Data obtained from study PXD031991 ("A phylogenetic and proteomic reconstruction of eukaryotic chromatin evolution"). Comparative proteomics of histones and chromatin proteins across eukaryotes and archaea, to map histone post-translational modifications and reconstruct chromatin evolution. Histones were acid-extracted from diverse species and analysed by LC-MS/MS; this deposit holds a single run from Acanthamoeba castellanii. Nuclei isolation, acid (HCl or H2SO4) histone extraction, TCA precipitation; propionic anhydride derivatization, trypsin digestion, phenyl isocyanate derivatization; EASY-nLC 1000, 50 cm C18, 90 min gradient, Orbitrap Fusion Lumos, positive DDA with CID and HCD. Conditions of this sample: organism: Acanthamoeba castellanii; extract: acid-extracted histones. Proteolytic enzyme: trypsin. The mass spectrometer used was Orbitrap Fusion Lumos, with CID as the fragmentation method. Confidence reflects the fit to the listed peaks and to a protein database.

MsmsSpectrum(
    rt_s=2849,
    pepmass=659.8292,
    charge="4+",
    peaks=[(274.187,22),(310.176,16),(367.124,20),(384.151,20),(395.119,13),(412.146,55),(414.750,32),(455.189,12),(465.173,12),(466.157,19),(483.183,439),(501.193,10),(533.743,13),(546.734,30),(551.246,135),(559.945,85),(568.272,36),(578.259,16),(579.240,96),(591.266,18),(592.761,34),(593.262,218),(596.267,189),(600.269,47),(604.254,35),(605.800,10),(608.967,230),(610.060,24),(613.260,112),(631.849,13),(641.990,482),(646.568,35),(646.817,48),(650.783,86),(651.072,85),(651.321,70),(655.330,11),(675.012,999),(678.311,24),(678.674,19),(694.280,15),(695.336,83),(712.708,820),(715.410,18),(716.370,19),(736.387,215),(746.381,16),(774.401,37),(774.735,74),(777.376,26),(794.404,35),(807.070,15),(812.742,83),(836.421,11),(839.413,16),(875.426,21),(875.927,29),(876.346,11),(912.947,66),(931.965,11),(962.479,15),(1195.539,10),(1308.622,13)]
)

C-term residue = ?
That is arginine (R).

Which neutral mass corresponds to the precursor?
From (m/z − 1.00728) × 4 we get 2635.288 Da.

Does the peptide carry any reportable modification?
No, there is none to report.

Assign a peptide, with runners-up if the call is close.
EADNAIVVFGEGGDRYDIPKSEVR
How sure: 99%

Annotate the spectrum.
274.187: y2 +VR, 715.410: y6, 414.750: y7^2+ +I, 631.849: y10^2+ +RYD, 746.381: y13^2+ +GGD, 839.413: y15^2+ +GE, 559.945: y15^3+, 912.947: y16^2+ +F, 608.967: y16^3+, 962.479: y17^2+ +V, 641.990: y17^3+, 675.012: y18^3+ +V, 712.708: y19^3+ +I, 736.387: y20^3+ +A, 774.401: y21^3+ +N, 812.742: y22^3+ +D, 836.421: y23^3+ +A, 501.193: b5, 412.146: b4-H2O, 483.183: b5-H2O, 596.267: b6-H2O, 695.336: b7-H2O, 794.404: b8-H2O, 655.330: p-H2O^4+, 774.735: y21^3+ isotope

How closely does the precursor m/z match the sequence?
Referenced to the computed m/z of 659.8292, the error is 0.0 ppm.